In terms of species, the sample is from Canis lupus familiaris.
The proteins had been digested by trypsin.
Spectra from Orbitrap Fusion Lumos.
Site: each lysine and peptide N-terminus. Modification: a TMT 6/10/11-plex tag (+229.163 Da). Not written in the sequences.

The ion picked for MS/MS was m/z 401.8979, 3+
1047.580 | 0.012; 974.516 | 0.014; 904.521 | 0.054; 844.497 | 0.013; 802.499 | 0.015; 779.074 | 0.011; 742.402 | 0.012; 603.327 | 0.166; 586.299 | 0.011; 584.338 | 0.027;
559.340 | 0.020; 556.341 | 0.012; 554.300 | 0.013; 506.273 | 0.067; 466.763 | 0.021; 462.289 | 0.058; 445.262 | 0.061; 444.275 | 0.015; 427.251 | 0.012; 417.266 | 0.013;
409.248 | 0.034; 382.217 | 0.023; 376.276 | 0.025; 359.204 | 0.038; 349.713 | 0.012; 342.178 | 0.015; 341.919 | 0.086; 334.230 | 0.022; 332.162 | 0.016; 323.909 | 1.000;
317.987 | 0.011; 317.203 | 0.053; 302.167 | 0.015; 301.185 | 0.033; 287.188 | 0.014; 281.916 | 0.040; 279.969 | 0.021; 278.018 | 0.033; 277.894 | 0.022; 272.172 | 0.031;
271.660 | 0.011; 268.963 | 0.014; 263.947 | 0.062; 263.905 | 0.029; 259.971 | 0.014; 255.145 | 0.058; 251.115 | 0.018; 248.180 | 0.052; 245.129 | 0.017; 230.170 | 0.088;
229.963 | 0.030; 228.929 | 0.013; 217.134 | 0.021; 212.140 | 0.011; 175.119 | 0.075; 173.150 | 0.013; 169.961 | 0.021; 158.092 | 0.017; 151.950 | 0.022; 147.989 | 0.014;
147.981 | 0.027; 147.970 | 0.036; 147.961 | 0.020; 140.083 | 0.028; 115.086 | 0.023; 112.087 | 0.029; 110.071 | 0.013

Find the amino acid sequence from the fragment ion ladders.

Precursor at m/z 401.8979 and 3+, hence neutral mass 1202.672 Da.

From a start of water plus a proton (19.018), the y ions read from the C-terminal end:
y1 175.119: +156.101 = R
y2 272.172: +97.053 = P
y3 359.204: +87.032 = S
y4 506.273: +147.069 = F
y5 603.327: +97.054 = P
From: last y ion; to: whole peptide (MH+); difference: 600.35 = a gap (residues unknown)

From the N-terminus, the b series, with one proton (1.007) as its origin:
b1 317.203: +316.196 = S with the terminal +229.16
b2 445.262: +128.059 = Q

Between the cleavages of b 445.262 and y 603.327, by the precursor mass: 156.10 = R

Peptide match SQRPFSPR; calc. mass 1202.672 Da.

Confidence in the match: 0.99
Fragment annotation: 603.327 -> y5; 230.170 -> intact tag; 175.119 -> y1; 506.273 -> y4; 445.262 -> b2; 255.145 -> y2-NH3; 317.203 -> b1; 359.204 -> y3; 301.185 -> b3^2+; 272.172 -> y2; 112.087 -> imm. R-NH3; 584.338 -> b3-NH3; 466.763 -> b6^2+; 158.092 -> y1-NH3; 245.129 -> y4-NH3^2+; 332.162 -> internal-PFS; 302.167 -> y5^2+; 342.178 -> y3-NH3; 417.266 -> a2; 742.402 -> y6-NH3; 349.713 -> b4^2+; 427.251 -> b2-H2O; 586.299 -> y5-NH3